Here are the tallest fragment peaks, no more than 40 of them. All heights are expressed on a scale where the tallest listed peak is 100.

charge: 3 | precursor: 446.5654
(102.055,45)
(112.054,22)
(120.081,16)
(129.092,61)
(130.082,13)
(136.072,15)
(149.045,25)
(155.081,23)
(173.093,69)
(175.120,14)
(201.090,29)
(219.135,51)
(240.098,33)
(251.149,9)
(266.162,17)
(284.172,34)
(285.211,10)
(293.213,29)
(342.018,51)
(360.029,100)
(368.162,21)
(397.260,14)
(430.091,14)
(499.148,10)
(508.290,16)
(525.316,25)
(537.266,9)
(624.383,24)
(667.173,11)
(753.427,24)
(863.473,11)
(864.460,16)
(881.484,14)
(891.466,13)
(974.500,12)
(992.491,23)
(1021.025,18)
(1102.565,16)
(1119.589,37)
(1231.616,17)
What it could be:
1. AEQQQEVQIHK (high)
Backbone bonds with an ion: 7 of 10
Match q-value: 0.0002
Precursor neutral mass: 1336.674 Da
Annotation: {"102.055": "immonium E", "173.093": "a2", "201.090": "b2", "266.162": "y2-H2O", "284.172": "y2", "397.260": "y3", "508.290": "y4-NH3", "525.316": "y4", "624.383": "y5", "753.427": "y6", "863.473": "y7-H2O", "864.460": "y7-NH3", "881.484": "y7", "1119.589": "y9-H2O"}

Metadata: The protease used was trypsin.